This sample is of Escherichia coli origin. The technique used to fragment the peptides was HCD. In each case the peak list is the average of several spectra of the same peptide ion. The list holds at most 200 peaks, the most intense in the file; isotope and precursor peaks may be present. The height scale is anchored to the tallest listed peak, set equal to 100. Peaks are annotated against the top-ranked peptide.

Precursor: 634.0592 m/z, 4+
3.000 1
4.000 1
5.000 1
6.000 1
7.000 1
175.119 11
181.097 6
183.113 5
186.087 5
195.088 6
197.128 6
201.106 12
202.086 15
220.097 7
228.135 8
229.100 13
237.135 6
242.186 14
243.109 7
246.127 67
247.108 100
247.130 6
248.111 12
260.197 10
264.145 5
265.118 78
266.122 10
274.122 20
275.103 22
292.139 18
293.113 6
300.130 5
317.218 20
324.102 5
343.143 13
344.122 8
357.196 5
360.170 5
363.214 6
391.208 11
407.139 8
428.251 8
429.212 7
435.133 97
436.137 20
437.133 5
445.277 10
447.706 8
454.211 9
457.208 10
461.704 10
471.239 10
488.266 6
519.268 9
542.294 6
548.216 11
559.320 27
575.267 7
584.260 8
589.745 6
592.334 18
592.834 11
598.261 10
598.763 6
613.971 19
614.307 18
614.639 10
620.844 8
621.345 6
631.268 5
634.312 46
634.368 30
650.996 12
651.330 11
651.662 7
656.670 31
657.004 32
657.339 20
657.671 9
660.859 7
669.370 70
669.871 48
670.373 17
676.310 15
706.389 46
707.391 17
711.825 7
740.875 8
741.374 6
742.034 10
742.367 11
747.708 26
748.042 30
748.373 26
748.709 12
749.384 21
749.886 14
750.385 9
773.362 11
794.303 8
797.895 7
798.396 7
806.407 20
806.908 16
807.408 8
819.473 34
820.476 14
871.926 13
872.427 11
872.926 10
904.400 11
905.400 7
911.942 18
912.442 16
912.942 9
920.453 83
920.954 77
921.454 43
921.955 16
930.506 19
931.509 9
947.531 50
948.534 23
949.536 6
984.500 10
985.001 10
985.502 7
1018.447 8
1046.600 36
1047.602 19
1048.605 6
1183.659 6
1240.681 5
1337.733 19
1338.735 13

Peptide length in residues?
Number of residues: 21.

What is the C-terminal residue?
K, that is, lysine.

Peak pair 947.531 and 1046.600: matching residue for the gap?
Here the gap is 99.069, a match for valine (V) with its residue mass of 99.068.

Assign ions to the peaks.
260.197 is y2+; 317.218 is y3+; 445.277 is y4+; 559.320 is y5+; 706.389 is y6+; 819.473 is y7+; 947.531 is y8+; 1046.600 is y9+; 1183.659 is y10+; 592.334 is y10++; 1240.681 is y11+; 620.844 is y11++; 1337.733 is y12+; 669.370 is y12++; 806.407 is y14++; 871.926 is y15++; 920.453 is y16++; 613.971 is y16+++; 984.500 is y17++; 656.670 is y17+++; 747.708 is y19+++; 293.113 is b2+; 242.186 is y2-H2O+; 428.251 is y4-NH3+; 542.294 is y5-NH3+; 930.506 is y8-NH3+; 660.859 is y12-NH3++; 740.875 is y13-NH3++; 797.895 is y14-NH3++; 911.942 is y16-NH3++; 275.103 is b2-H2O+; 435.133 is b3-H2O+; 548.216 is b4-H2O+; 676.310 is b5-H2O+; 773.362 is b6-H2O+; 904.400 is b7-H2O+; 1018.447 is b8-H2O+; 589.745 is b9-H2O++; 265.118 is a2+; 186.087 is internal-QG; 195.088 is internal-GH; 201.106 is internal-PM-CO; 228.135 is internal-VQ; 229.100 is internal-PM; 237.135 is internal-HV; 243.109 is internal-NQ; 246.127 is internal-C(cam)I-CO; 274.122 is internal-C(cam)I; 292.139 is internal-PGH; 300.130 is internal-NQG; 324.102 is internal-YC(cam); 343.143 is internal-PMN; 357.196 is internal-KPM; 391.208 is internal-PGHV; 471.239 is internal-KPMN; 519.268 is internal-PGHVQ; 247.130 is internal-C(cam)I-CO isotope; 266.122 is a2+ isotope; 436.137 is b3-H2O+ isotope; 437.133 is b3-H2O+ 2nd isotope; 592.834 is y10++ isotope; 614.307 is y16+++ isotope; 614.639 is y16+++ 2nd isotope; 621.345 is y11++ isotope; 657.004 is y17+++ isotope; 657.339 is y17+++ 2nd isotope; 657.671 is y17+++ 3rd isotope; 669.871 is y12++ isotope; 670.373 is y12++ 2nd isotope; 707.391 is y6+ isotope; 741.374 is y13-NH3++ isotope; 748.042 is y19+++ isotope; 748.373 is y19+++ 2nd isotope; 748.709 is y19+++ 3rd isotope; 798.396 is y14-NH3++ isotope; 806.908 is y14++ isotope; 807.408 is y14++ 2nd isotope; 820.476 is y7+ isotope; 872.427 is y15++ isotope; 872.926 is y15++ 2nd isotope; 905.400 is b7-H2O+ isotope; 912.442 is y16-NH3++ isotope; 912.942 is y16-NH3++ 2nd isotope; 920.954 is y16++ isotope; 921.454 is y16++ 2nd isotope; 921.955 is y16++ 3rd isotope; 931.509 is y8-NH3+ isotope; 948.534 is y8+ isotope; 949.536 is y8+ 2nd isotope; 985.001 is y17++ isotope; 985.502 is y17++ 2nd isotope; 1047.602 is y9+ isotope; 1048.605 is y9+ 2nd isotope; 1338.735 is y12+ isotope

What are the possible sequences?
EYC(cam)IKPMNC(cam)PGHVQIFNQGLK
Confidence in the match: firm

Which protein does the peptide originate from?
Threonine--tRNA ligase (thrS, P0A8M3), residues 326 to 346.

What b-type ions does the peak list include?
b2.

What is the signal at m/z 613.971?
m/z 613.971, ion y16+++, the last 16 residues (PMNCPGHVQIFNQGLK), charge 3+.